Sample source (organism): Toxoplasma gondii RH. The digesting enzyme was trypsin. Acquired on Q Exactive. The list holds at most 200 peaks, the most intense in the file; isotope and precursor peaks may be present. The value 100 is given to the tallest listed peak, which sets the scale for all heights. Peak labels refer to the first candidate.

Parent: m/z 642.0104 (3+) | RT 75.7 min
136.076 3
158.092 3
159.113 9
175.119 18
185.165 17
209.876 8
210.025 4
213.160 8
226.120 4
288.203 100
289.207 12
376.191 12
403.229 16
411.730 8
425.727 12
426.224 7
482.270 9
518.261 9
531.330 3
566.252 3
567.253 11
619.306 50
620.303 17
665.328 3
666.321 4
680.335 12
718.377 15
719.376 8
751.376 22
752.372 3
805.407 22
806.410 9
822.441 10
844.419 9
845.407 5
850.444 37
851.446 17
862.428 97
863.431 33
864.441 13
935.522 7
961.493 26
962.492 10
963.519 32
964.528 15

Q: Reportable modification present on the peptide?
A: None.

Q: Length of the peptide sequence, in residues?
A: 18 residues long.

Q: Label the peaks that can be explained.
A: y(2) at 288.203, y(8) at 862.428, y(5) at 619.306, b(8) at 850.444, y(8) M+1 at 863.431, b(9) at 963.519, y(9) at 961.493, y(7) at 805.407, b(7) at 751.376, y(1) at 175.119, b(8) M+1 at 851.446, int. VL-CO at 185.165, y(3) at 403.229, b(9) M+1 at 964.528, y(6) at 718.377, y(8) M+2 at 864.441, b(8)²⁺ at 425.727, b(7)²⁺ at 376.191, b(6) at 680.335, y(2) M+1 at 289.207, b(5) at 567.253, y(9) M+1 at 962.492, y(4) at 518.261, y(7) M+1 at 806.410, b(9)²⁺ at 482.270, y(8)-H2O at 844.419, int. VL at 213.160, y(6) M+1 at 719.376, b(8)²⁺ M+1 at 426.224, y(8)-NH3 at 845.407, b(7) M+1 at 752.372, y(1)-NH3 at 158.092

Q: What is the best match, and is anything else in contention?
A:
  GKEDHIAVLVGSVTDDIR (confident)

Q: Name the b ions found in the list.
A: b5, b6, b7, b8 and b9.

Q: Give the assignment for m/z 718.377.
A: The ion at m/z 718.377 is y(6), corresponding to the last 6 residues (VTDDIR), charge 1+.